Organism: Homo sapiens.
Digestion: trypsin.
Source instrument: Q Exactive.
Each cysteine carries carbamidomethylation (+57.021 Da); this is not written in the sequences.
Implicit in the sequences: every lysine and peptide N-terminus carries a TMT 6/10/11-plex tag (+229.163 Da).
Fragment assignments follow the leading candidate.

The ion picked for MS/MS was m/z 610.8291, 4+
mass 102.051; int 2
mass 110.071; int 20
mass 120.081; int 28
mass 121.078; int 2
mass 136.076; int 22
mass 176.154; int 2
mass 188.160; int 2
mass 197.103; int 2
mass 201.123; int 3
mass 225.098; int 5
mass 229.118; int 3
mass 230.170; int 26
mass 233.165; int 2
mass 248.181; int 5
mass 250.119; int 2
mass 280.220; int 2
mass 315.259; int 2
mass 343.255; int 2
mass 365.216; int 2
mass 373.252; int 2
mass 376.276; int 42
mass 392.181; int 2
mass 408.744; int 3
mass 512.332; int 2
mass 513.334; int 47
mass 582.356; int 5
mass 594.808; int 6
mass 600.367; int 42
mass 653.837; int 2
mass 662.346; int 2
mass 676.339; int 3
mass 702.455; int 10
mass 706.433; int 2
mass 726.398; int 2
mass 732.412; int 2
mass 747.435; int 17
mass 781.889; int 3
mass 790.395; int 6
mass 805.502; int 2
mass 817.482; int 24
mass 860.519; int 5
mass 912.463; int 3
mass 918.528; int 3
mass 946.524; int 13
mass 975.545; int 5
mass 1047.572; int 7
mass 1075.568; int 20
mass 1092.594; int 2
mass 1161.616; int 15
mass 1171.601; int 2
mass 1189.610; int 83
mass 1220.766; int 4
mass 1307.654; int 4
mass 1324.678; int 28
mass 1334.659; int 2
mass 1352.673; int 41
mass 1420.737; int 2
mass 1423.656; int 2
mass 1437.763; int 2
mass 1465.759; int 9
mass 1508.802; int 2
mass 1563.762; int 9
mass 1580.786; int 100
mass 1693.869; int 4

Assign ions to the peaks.
376.276 y1
513.334 y2
600.367 y3
747.435 y4
860.519 y5
975.545 y6
702.455 b2
817.482 b3
946.524 b4
1075.568 b5
1189.610 b6
1352.673 b7
1465.759 b8
1580.786 b9
1693.869 b10
582.356 y3-18
365.216 y4-18^2
1171.601 b6-18
1334.659 b7-18
1563.762 b9-17
781.889 b9-18^2
912.463 b11-17^2
918.528 a4
1047.572 a5
1161.616 a6
1324.678 a7
1437.763 a8
197.103 int. SH-28
201.123 int. LD-28
225.098 int. SH
229.118 int. LD
392.181 int. YLD
110.071 imm(H)
120.081 imm(F)
136.076 imm(Y)
230.170 tag ion

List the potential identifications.
KDDEENYLDLFSHK [very high]

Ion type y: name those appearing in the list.
y1, y2, y3, y4, y5 and y6.